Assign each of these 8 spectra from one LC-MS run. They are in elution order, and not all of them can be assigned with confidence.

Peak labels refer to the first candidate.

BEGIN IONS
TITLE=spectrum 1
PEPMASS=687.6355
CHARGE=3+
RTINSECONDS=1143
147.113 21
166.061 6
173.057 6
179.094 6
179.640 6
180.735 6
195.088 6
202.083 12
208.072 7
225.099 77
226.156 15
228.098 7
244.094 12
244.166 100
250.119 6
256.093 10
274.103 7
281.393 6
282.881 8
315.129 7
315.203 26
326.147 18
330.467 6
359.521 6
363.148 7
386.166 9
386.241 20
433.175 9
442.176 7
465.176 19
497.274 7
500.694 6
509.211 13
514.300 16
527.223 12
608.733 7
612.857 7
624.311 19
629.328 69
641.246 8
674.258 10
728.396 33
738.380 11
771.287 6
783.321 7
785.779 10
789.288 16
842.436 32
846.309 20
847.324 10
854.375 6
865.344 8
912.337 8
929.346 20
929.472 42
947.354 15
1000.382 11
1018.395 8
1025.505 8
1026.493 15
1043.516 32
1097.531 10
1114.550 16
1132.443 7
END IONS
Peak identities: 147.113 = y1, 244.166 = y2, 315.203 = y3, 386.241 = y4, 514.300 = y5, 629.328 = y6, 728.396 = y7, 842.436 = y8, 929.472 = y9, 1043.516 = y10, 1114.550 = y11, 225.099 = b2, 326.147 = b3, 527.223 = b6, 674.258 = b7, 789.288 = b8, 846.309 = b9, 947.354 = b10, 1018.395 = b11, 1132.443 = b12, 226.156 = y2-H2O, 497.274 = y5-NH3, 1025.505 = y10-H2O, 1026.493 = y10-NH3, 1097.531 = y11-NH3, 509.211 = b6-H2O, 929.346 = b10-H2O, 465.176 = b10-H2O^2+, 1000.382 = b11-H2O, 500.694 = b11-H2O^2+, 865.344 = b18-NH3^2+, 173.057 = int DG, 202.083 = int NS, 244.094 = int DQ, 256.093 = int DGT-H2O, 274.103 = int DGT, 315.129 = int DQA, 386.166 = int DQAA
Ranking:
- SHTGGSM(ox)DGTANSNVDQAAPK - almost certain, 99%
Observed mass: 2059.885 Da

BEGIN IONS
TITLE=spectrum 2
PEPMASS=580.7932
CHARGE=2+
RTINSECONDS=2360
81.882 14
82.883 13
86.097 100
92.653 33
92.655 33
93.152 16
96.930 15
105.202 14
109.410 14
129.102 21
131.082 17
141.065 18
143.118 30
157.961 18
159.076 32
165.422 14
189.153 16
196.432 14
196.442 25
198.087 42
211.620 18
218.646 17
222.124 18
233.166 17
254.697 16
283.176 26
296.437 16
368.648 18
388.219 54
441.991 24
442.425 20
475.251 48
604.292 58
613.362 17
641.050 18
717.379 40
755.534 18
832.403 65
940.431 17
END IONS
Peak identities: 388.219 = y4, 475.251 = y5, 604.292 = y6, 717.379 = y7, 832.403 = y8, 159.076 = b2, 129.102 = y1-H2O, 141.065 = b2-H2O, 198.087 = b3-H2O, 131.082 = a2, 86.097 = immonium L/I
Ranking:
- GTGIDIESPSGK - almost certain, 99%
Observed mass: 1159.572 Da

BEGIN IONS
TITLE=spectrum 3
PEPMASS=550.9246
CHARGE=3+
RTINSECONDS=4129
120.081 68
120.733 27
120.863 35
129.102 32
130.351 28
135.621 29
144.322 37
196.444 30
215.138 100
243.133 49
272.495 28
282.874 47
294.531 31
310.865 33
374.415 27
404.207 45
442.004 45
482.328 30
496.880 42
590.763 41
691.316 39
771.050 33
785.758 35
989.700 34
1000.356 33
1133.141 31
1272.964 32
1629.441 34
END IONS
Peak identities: 404.207 = y6^2+, 590.763 = y9^2+, 243.133 = b2, 691.316 = y5-NH3, 215.138 = a2, 120.081 = immonium F
Ranking:
- IEIDEEDVDDRFR - highly likely, 90%
Observed mass: 1649.752 Da

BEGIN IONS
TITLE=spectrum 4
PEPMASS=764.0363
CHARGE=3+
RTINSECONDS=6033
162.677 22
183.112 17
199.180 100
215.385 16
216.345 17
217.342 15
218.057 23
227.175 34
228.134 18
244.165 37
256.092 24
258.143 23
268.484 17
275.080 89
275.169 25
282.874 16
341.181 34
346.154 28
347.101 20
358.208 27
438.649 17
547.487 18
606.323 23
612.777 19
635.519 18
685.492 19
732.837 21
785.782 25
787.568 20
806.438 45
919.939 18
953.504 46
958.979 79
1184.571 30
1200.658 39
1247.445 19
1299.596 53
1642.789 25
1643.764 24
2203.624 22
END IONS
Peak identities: 275.169 = y2, 958.979 = y17^2+, 218.057 = b2, 275.080 = b3, 258.143 = y2-NH3
Ranking:
- C(cam)GGVEEAVNLLRDTDSAEVQK - about even, 60%
Observed mass: 2289.087 Da
Looks chimeric with: IIDC(cam)AFTVTFNPK/2 at m/z 763.39, with 227.175 = b2, 244.165 = y2, 358.208 = y3, 606.323 = y5, 806.438 = y7, 953.504 = y8, 1184.571 = y10, 1299.596 = y11

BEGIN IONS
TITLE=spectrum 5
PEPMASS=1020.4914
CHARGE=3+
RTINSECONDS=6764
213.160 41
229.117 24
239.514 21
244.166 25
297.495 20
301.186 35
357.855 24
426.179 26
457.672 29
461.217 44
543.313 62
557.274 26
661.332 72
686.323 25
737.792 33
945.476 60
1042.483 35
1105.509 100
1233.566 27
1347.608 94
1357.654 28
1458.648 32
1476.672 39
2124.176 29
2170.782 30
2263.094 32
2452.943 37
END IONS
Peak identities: 244.166 = y2, 301.186 = y3, 461.217 = y4, 661.332 = y6, 945.476 = y10, 1105.509 = y11, 1233.566 = y12, 1347.608 = y14, 213.160 = b2, 543.313 = b5, 1357.654 = b12, 557.274 = y5-NH3, 1458.648 = y15-NH3, 229.117 = int EV
Ranking:
- IVTTQPC(cam)SVIEEVQQGGQC(cam)GGGLSLC(cam)GPK - highly likely, 90%
Observed mass: 3058.452 Da

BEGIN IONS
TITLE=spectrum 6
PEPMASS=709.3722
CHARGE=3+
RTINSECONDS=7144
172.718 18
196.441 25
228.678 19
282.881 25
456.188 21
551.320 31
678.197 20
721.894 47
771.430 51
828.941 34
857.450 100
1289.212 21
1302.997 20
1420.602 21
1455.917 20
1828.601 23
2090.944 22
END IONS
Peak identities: 721.894 = y13^2+, 771.430 = y14^2+, 828.941 = y15^2+, 857.450 = y16^2+
Ranking:
- (pyro)-QTTVGDVNIDRPGIFNIAGR - about even, 60%
Observed mass: 2125.095 Da

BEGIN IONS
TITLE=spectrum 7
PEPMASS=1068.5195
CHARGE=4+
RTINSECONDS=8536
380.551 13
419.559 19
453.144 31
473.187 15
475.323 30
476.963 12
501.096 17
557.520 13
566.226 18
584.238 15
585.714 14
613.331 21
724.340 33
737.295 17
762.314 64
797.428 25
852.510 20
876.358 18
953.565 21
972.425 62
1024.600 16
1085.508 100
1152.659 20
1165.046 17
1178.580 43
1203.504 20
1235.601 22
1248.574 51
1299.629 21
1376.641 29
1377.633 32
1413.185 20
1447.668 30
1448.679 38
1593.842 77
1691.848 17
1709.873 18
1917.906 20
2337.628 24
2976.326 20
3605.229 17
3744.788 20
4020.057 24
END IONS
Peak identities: 475.323 = y4, 852.510 = y7, 953.565 = y8, 1024.600 = y9, 1152.659 = y10, 1593.842 = y14, 797.428 = y14^2+, 613.331 = b5, 972.425 = b8, 1085.508 = b9, 1248.574 = b10, 1376.641 = b11, 1447.668 = b12, 724.340 = b12^2+, 1691.848 = y15-NH3, 473.187 = int IDED, 762.314 = int PEC(cam)FLD, 1377.633 = b11 13C, 1448.679 = b12 13C
Ranking:
- DRDLIDEDLYQALNQNPEC(cam)FLDPDTQQATTYISLKK - highly likely, 90%
Observed mass: 4270.049 Da

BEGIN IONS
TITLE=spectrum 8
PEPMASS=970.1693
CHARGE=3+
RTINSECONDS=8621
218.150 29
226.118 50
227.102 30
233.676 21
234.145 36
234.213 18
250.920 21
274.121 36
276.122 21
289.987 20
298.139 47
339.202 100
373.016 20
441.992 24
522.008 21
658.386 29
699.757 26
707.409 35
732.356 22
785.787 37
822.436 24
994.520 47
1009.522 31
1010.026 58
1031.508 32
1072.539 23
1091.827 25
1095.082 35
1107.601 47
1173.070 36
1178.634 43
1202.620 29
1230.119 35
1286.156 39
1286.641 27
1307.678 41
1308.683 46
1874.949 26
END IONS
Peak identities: 218.150 = y2, 707.409 = y7, 822.436 = y8, 994.520 = y10, 1107.601 = y11, 1178.634 = y12, 1307.678 = y13, 339.202 = b3, 1308.683 = y13 13C
Ranking:
- LPQLENLDLSNNHLEAITADAFSALAK - highly likely, 90%
Observed mass: 2907.486 Da

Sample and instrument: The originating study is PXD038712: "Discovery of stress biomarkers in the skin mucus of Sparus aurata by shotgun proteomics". In terms of species, the sample is from Sparus aurata. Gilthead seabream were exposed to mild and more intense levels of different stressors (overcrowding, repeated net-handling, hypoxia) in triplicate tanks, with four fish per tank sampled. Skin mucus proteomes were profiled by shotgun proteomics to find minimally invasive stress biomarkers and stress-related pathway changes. Conditions of this sample: material: skin mucus; treatment: hypoxia. The peptides result from digestion with trypsin. Spectra from Q Exactive.